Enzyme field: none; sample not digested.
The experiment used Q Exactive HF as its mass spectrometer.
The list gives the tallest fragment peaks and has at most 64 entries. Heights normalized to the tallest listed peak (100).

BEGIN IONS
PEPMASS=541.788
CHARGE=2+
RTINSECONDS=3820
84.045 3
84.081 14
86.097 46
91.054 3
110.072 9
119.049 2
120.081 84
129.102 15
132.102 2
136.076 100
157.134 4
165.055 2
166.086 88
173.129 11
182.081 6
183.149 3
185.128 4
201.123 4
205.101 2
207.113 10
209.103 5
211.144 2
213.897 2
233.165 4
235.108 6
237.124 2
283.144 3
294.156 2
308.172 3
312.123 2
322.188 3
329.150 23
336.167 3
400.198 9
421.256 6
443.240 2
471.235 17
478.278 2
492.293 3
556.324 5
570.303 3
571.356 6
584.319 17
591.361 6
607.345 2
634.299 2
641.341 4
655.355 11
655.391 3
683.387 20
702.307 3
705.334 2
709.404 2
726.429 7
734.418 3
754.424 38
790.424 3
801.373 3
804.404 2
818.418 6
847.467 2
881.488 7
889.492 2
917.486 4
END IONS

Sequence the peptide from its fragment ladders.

Given a precursor m/z of 541.788 and a charge of 2+, the neutral mass equals 1081.561 Da.

The b ions, taken from the N-terminus, build up from a proton (1.007):
b 400.198: +399.191 = a gap of unknown composition
b 471.235: +71.037 = A
b 584.319: +113.084 = L/I
b 683.387: +99.068 = V
b 754.424: +71.037 = A
b 917.486: +163.062 = Y
Interval from the last b ion to the full peptide (MH+ less H2O): 147.07 = F

That gives [399.191 Da]ALVAYF; these steps do not settle the rest. Leu and Ile weigh the same, so both are written L.

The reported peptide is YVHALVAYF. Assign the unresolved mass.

399.191 Da is YVH, whose residues add up to 399.191.
Whole peptide: calculated 1081.560 Da, measured 1081.561.

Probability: 0.99
What each peak is: 86.10 immonium L/I, 110.07 immonium H, 120.08 immonium F, 136.08 immonium Y, 157.13 internal AL-CO, 166.09 y1, 185.13 internal AL, 207.11 internal AY-CO, 209.10 internal HA, 235.11 internal AY, 308.17 internal VHA, 322.19 internal HAL, 329.15 y2, 400.20 b3, 421.26 internal VHAL, 443.24 a4, 471.24 b4, 556.32 a5, 584.32 b5, 655.39 a6, 683.39 b6, 726.43 a7, 754.42 b7, 889.49 a8, 917.49 b8